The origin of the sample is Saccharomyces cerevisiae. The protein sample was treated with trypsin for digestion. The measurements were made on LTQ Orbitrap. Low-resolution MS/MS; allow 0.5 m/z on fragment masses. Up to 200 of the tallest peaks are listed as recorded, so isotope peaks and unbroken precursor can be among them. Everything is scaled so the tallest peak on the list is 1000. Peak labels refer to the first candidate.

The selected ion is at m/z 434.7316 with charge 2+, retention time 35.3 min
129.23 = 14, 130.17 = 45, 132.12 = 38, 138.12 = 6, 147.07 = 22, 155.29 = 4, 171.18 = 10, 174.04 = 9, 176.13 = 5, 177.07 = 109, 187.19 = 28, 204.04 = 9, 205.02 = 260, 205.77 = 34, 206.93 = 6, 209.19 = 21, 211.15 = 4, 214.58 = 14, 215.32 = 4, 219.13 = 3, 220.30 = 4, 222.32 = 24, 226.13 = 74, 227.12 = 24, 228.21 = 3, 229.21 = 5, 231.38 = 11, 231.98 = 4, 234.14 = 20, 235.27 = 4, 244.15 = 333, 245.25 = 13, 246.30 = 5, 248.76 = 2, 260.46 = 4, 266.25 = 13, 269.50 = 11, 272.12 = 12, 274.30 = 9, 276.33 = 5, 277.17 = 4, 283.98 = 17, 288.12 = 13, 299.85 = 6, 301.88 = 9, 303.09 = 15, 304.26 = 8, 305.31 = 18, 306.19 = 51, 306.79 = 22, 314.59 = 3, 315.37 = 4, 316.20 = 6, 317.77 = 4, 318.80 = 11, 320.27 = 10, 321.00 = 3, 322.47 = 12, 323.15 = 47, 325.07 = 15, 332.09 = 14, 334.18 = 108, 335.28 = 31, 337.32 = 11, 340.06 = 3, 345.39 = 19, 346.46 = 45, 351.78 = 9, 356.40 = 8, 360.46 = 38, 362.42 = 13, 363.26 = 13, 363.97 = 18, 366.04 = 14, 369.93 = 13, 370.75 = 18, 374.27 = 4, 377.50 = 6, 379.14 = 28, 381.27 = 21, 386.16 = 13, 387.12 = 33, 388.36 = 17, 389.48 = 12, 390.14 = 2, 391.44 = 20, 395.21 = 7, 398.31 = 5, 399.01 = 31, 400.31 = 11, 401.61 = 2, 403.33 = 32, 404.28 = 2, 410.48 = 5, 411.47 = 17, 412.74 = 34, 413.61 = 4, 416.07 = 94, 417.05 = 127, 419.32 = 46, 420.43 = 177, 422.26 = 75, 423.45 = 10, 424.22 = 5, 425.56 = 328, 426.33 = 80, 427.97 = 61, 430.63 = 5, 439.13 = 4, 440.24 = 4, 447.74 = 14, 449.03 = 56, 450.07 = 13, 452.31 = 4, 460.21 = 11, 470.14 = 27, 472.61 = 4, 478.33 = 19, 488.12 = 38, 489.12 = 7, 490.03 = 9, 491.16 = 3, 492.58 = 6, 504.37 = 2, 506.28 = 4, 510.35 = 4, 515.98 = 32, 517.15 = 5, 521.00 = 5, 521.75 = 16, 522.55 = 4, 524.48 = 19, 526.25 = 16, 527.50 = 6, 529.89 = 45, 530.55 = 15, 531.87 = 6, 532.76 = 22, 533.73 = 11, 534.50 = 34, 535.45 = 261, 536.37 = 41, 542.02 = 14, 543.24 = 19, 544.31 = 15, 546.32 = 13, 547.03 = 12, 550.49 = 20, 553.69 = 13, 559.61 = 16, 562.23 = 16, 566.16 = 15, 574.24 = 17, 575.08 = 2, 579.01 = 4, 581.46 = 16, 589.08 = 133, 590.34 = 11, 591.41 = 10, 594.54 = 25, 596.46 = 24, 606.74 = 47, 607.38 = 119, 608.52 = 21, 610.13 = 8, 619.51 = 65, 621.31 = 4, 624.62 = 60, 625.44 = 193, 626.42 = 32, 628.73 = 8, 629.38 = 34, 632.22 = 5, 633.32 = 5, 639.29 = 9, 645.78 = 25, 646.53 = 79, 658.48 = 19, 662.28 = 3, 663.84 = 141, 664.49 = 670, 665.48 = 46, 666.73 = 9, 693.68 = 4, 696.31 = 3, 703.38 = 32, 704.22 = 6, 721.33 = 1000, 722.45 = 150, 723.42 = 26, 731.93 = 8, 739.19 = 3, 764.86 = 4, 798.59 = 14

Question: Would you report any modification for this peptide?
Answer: Yes, this peptide has a heavy SILAC label on K8.

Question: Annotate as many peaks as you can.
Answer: 177.07: a2, 187.19: b2-H2O, 205.02: b2, 306.19: a3, 334.18: b3, 403.33: y4-NH3, 404.28: y4-NH3 isotope, 420.43: y4, 425.56: parent-H2O^2+, 535.45: y5, 536.37: y5 isotope, 664.49: y6, 665.48: y6 isotope, 703.38: y7-H2O, 704.22: y7-H2O isotope, 721.33: y7, 722.45: y7 isotope

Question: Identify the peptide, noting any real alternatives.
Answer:
1. FGEDGLPK[Label:13C(6)], very high, 99%

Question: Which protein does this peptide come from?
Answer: Glutamate synthase [NADH] (GLT1, Q12680), residues 1339 to 1346.

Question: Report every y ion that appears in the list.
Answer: y4, y5, y6 and y7.